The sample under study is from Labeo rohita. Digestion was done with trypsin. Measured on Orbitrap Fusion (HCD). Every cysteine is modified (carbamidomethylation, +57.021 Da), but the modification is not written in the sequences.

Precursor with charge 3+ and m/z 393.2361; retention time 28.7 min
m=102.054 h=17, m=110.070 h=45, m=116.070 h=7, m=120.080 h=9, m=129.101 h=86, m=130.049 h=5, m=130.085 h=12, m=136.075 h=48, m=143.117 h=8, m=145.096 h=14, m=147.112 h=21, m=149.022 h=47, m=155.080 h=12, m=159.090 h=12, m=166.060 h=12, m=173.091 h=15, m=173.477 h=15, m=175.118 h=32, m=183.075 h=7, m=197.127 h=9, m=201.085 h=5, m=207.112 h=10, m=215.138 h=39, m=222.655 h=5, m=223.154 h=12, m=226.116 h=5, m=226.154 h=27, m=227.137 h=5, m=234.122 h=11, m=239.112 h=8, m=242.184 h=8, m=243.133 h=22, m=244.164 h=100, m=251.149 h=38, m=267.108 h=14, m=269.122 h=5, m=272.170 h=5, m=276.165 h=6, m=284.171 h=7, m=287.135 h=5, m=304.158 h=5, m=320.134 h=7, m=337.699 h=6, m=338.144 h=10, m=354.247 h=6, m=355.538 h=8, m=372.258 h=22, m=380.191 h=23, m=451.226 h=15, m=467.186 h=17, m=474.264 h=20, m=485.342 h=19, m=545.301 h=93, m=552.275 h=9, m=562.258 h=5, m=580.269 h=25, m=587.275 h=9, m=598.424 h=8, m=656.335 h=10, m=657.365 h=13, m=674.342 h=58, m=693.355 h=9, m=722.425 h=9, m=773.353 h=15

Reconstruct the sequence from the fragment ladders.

Converting the precursor at m/z 393.2361 (3+) to neutral mass gives 1176.686 Da.

y series read C-terminus first; origin at water plus a proton (19.018):
y1 147.112: +128.094 = K
y2 244.164: +97.052 = P
y3 372.258: +128.094 = K
y4 485.342: +113.084 = L/I
y5 598.424: +113.082 = L/I
Intact peptide (MH+) less the final y ion: 579.27 = unidentified residues

b ladder, read from the N-terminal end, beginning with a proton (1.007):
b2 251.149: +250.142 = maybe H + L/I; order not shown
b3 380.191: +129.042 = E
b4 451.226: +71.035 = A
b5 580.269: +129.043 = E
b6 693.355: +113.086 = L/I

Sequence with mass gaps: [250.142]EAELLKPK. L is written for L/I.

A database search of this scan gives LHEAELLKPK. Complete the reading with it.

LH accounts for the 250.142 gap (calc. 250.143).
The whole peptide comes to 1176.687 Da, against 1176.686 measured.

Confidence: 0.99
Peak annotations:
102.054,imm(E)
110.070,imm(H)
129.101,y1-18
130.085,y1-17
147.112,y1
223.154,a2
226.116,b4^2
226.154,y2-18
227.137,y2-17
244.164,y2
251.149,b2
320.134,internal-HEA-18
338.144,internal-HEA
354.247,y3-18
355.538,y9^3
372.258,y3
380.191,b3
451.226,b4
467.186,internal-HEAE
485.342,y4
552.275,a5
562.258,b5-18
580.269,b5
598.424,y5
693.355,b6